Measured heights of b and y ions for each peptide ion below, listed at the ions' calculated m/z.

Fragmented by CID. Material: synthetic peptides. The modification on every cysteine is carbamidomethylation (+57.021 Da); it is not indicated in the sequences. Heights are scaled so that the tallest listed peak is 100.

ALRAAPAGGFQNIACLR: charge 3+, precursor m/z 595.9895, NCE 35
Peak: 175.119, Intensity: 2 <y1+>
Peak: 288.203, Intensity: 5 <y2+>
Peak: 326.200, Intensity: 1 <b7++>
Peak: 373.703, Intensity: 1 <y6++>
Peak: 383.222, Intensity: 3 <b9++>
Peak: 437.732, Intensity: 8 <y7++>
Peak: 448.234, Intensity: 20 <y3+>
Peak: 456.756, Intensity: 13 <b10++>
Peak: 483.304, Intensity: 7 <b5+>
Peak: 511.266, Intensity: 4 <y8++>
Peak: 519.271, Intensity: 64 <y4+>
Peak: 520.785, Intensity: 34 <b11++>
Peak: 539.777, Intensity: 3 <y9++>
Peak: 568.287, Intensity: 4 <y10++>
Peak: 577.807, Intensity: 18 <b12++>
Peak: 632.355, Intensity: 10 <y5+>
Peak: 634.349, Intensity: 100 <b13++>
Peak: 651.394, Intensity: 3 <b7+>
Peak: 652.332, Intensity: 8 <y12++>
Peak: 669.867, Intensity: 30 <b14++>
Peak: 708.415, Intensity: 4 <b8+>
Peak: 723.370, Intensity: 1 <y14++>
Peak: 746.398, Intensity: 18 <y6+>
Peak: 749.883, Intensity: 5 <b15++>
Peak: 765.437, Intensity: 9 <b9+>
Peak: 801.420, Intensity: 4 <y15++>
Peak: 806.425, Intensity: 22 <b16++>
Peak: 857.962, Intensity: 4 <y16++>
Peak: 874.456, Intensity: 8 <y7+>
Peak: 912.505, Intensity: 6 <b10+>
Peak: 1040.564, Intensity: 2 <b11+>

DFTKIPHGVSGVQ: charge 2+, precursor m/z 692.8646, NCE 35
Peak: 246.145, Intensity: 2 <y2+>
Peak: 263.103, Intensity: 5 <b2+>
Peak: 303.166, Intensity: 2 <y3+>
Peak: 364.150, Intensity: 8 <b3+>
Peak: 390.198, Intensity: 10 <y4+>
Peak: 489.267, Intensity: 11 <y5+>
Peak: 492.245, Intensity: 15 <b4+>
Peak: 498.269, Intensity: 2 <b9++>
Peak: 511.293, Intensity: 4 <y10++>
Peak: 541.785, Intensity: 2 <b10++>
Peak: 546.288, Intensity: 9 <y6+>
Peak: 561.817, Intensity: 16 <y11++>
Peak: 570.296, Intensity: 7 <b11++>
Peak: 605.329, Intensity: 58 <b5+>
Peak: 619.830, Intensity: 26 <b12++>
Peak: 635.351, Intensity: 29 <y12++>
Peak: 683.347, Intensity: 25 <y7+>
Peak: 702.382, Intensity: 1 <b6+>
Peak: 780.400, Intensity: 100 <y8+>
Peak: 839.441, Intensity: 17 <b7+>
Peak: 893.484, Intensity: 23 <y9+>
Peak: 896.462, Intensity: 4 <b8+>
Peak: 995.531, Intensity: 28 <b9+>
Peak: 1021.579, Intensity: 7 <y10+>
Peak: 1082.563, Intensity: 4 <b10+>
Peak: 1122.627, Intensity: 5 <y11+>
Peak: 1139.584, Intensity: 3 <b11+>
Peak: 1238.653, Intensity: 13 <b12+>

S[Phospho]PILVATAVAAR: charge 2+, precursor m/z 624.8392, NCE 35
Peak: 246.156, Intensity: 9 <y2+>
Peak: 265.058, Intensity: 3 <b2+>
Peak: 317.193, Intensity: 20 <y3+>
Peak: 330.195, Intensity: 1 <y7++>
Peak: 378.142, Intensity: 43 <b3+>
Peak: 379.730, Intensity: 2 <y8++>
Peak: 416.262, Intensity: 20 <y4+>
Peak: 436.272, Intensity: 2 <y9++>
Peak: 487.299, Intensity: 18 <y5+>
Peak: 491.227, Intensity: 45 <b4+>
Peak: 492.814, Intensity: 65 <y10++>
Peak: 541.340, Intensity: 4 <y11++>
Peak: 588.346, Intensity: 38 <y6+>
Peak: 590.295, Intensity: 35 <b5+>
Peak: 659.383, Intensity: 92 <y7+>
Peak: 661.332, Intensity: 8 <b6+>
Peak: 758.452, Intensity: 100 <y8+>
Peak: 762.380, Intensity: 5 <b7+>
Peak: 833.417, Intensity: 3 <b8+>
Peak: 871.536, Intensity: 47 <y9+>
Peak: 932.485, Intensity: 6 <b9+>
Peak: 984.620, Intensity: 2 <y10+>
Peak: 1003.522, Intensity: 4 <b10+>
Peak: 1074.559, Intensity: 4 <b11+>

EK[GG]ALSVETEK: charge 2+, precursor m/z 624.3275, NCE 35
Peak: 276.155, Intensity: 2 <y2+>
Peak: 372.188, Intensity: 12 <b2+>
Peak: 377.203, Intensity: 27 <y3+>
Peak: 438.737, Intensity: 1 <y8++>
Peak: 443.225, Intensity: 13 <b3+>
Peak: 506.246, Intensity: 42 <y4+>
Peak: 556.309, Intensity: 4 <b4+>
Peak: 559.806, Intensity: 15 <y9++>
Peak: 605.314, Intensity: 39 <y5+>
Peak: 643.341, Intensity: 3 <b5+>
Peak: 692.346, Intensity: 100 <y6+>
Peak: 742.409, Intensity: 4 <b6+>
Peak: 805.430, Intensity: 44 <y7+>
Peak: 871.452, Intensity: 5 <b7+>
Peak: 876.467, Intensity: 79 <y8+>
Peak: 972.500, Intensity: 4 <b8+>
Peak: 1101.542, Intensity: 6 <b9+>

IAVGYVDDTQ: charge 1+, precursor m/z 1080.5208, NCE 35
Peak: 363.151, Intensity: 5 <y3+>
Peak: 478.178, Intensity: 7 <y4+>
Peak: 504.282, Intensity: 25 <b5+>
Peak: 577.246, Intensity: 23 <y5+>
Peak: 603.350, Intensity: 39 <b6+>
Peak: 718.377, Intensity: 31 <b7+>
Peak: 740.310, Intensity: 13 <y6+>
Peak: 797.331, Intensity: 52 <y7+>
Peak: 833.404, Intensity: 76 <b8+>
Peak: 896.400, Intensity: 86 <y8+>
Peak: 934.452, Intensity: 100 <b9+>
Peak: 967.437, Intensity: 4 <y9+>

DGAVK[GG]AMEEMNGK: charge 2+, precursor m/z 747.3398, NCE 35
Peak: 244.093, Intensity: 17 <b3+>
Peak: 318.177, Intensity: 8 <y3+>
Peak: 343.161, Intensity: 11 <b4+>
Peak: 449.218, Intensity: 14 <y4+>
Peak: 523.235, Intensity: 1 <b9++>
Peak: 576.263, Intensity: 40 <y9++>
Peak: 578.260, Intensity: 23 <y5+>
Peak: 585.299, Intensity: 34 <b5+>
Peak: 625.797, Intensity: 54 <y10++>
Peak: 645.776, Intensity: 2 <b11++>
Peak: 656.336, Intensity: 14 <b6+>
Peak: 661.316, Intensity: 13 <y11++>
Peak: 674.287, Intensity: 2 <b12++>
Peak: 689.826, Intensity: 27 <y12++>
Peak: 707.303, Intensity: 34 <y6+>
Peak: 787.377, Intensity: 13 <b7+>
Peak: 838.343, Intensity: 47 <y7+>
Peak: 909.380, Intensity: 100 <y8+>
Peak: 916.419, Intensity: 14 <b8+>
Peak: 1045.462, Intensity: 9 <b9+>
Peak: 1151.518, Intensity: 48 <y9+>
Peak: 1176.502, Intensity: 10 <b10+>
Peak: 1250.587, Intensity: 6 <y10+>
Peak: 1290.545, Intensity: 8 <b11+>
Peak: 1347.567, Intensity: 2 <b12+>

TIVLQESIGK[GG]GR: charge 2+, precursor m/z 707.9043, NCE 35
Peak: 215.139, Intensity: 10 <b2+>
Peak: 232.140, Intensity: 17 <y2+>
Peak: 314.207, Intensity: 22 <b3+>
Peak: 427.292, Intensity: 11 <b4+>
Peak: 430.733, Intensity: 2 <y7++>
Peak: 474.278, Intensity: 30 <y3+>
Peak: 494.762, Intensity: 9 <y8++>
Peak: 531.300, Intensity: 100 <y4+>
Peak: 551.304, Intensity: 22 <y9++>
Peak: 555.350, Intensity: 7 <b5+>
Peak: 592.338, Intensity: 8 <b10++>
Peak: 600.838, Intensity: 69 <y10++>
Peak: 644.384, Intensity: 29 <y5+>
Peak: 657.380, Intensity: 3 <y11++>
Peak: 684.393, Intensity: 15 <b6+>
Peak: 731.416, Intensity: 54 <y6+>
Peak: 771.425, Intensity: 7 <b7+>
Peak: 860.458, Intensity: 64 <y7+>
Peak: 884.509, Intensity: 6 <b8+>
Peak: 941.530, Intensity: 7 <b9+>
Peak: 988.517, Intensity: 52 <y8+>
Peak: 1101.601, Intensity: 31 <y9+>
Peak: 1183.668, Intensity: 24 <b10+>
Peak: 1200.670, Intensity: 11 <y10+>
Peak: 1240.690, Intensity: 4 <b11+>

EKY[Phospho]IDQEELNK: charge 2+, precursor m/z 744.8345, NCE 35
Peak: 258.145, Intensity: 2 <b2+>
Peak: 261.156, Intensity: 10 <y2+>
Peak: 374.240, Intensity: 22 <y3+>
Peak: 438.209, Intensity: 1 <y7++>
Peak: 501.174, Intensity: 15 <b3+>
Peak: 503.282, Intensity: 48 <y4+>
Peak: 614.259, Intensity: 27 <b4+>
Peak: 616.266, Intensity: 7 <y9++>
Peak: 632.325, Intensity: 41 <y5+>
Peak: 671.782, Intensity: 4 <b10++>
Peak: 680.313, Intensity: 42 <y10++>
Peak: 729.286, Intensity: 49 <b5+>
Peak: 760.384, Intensity: 100 <y6+>
Peak: 857.344, Intensity: 5 <b6+>
Peak: 875.411, Intensity: 69 <y7+>
Peak: 986.387, Intensity: 13 <b7+>
Peak: 988.495, Intensity: 38 <y8+>
Peak: 1115.429, Intensity: 4 <b8+>
Peak: 1228.513, Intensity: 9 <b9+>
Peak: 1231.524, Intensity: 41 <y9+>
Peak: 1342.556, Intensity: 13 <b10+>